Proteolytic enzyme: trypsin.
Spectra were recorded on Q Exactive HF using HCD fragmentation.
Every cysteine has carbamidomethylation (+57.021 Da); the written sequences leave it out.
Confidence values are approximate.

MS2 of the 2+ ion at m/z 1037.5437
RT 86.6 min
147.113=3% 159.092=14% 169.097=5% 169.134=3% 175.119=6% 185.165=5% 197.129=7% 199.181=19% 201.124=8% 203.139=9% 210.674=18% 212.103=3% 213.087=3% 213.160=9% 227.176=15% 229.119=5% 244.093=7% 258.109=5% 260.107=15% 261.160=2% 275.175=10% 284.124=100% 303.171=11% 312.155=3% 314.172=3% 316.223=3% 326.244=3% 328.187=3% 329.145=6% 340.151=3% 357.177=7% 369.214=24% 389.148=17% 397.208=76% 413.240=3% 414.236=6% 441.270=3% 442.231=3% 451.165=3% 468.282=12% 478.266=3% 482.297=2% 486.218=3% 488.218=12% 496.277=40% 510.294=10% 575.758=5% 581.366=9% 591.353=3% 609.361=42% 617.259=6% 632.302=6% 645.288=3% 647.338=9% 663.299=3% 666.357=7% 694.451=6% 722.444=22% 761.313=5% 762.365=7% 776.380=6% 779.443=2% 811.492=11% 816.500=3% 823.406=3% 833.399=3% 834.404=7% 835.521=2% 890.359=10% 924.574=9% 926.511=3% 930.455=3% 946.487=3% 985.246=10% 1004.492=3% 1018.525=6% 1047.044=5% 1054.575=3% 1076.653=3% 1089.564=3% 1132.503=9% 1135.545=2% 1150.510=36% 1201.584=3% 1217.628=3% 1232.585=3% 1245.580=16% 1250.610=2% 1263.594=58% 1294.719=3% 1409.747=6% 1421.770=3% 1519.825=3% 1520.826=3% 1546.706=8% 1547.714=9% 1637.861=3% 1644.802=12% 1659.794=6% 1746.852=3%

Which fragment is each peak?
203.139  y2
316.223  y3
811.492  y8
924.574  y9
260.107  b2
389.148  b3
488.218  b4
617.259  b5
761.313  b7
890.359  b8
1150.510  b10
1263.594  b11
1546.706  b14
1659.794  b15
1132.503  b10-H2O
1245.580  b11-H2O
284.124  int. PAD
326.244  int. LVL
328.187  int. DLV
357.177  int. QEV
397.208  int. LPAD
441.270  int. DLVL
486.218  int. QEVE
496.277  int. PADLV
609.361  int. PADLVL
1547.714  b14 M+1

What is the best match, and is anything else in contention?
MQEVEGSEFILPADLVLLA, 99%

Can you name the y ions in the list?
y2, y3, y8 and y9.

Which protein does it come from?
Glutamate synthase [NADPH] small chain (gltD, Q0K673), residues 389 to 407.

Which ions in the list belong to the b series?
b2, b3, b4, b5, b7, b8, b10, b11, b14 and b15.

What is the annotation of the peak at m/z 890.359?
The ion b8 gives the peak at m/z 890.359; it corresponds to the first 8 residues (MQEVEGSE), charge 1+.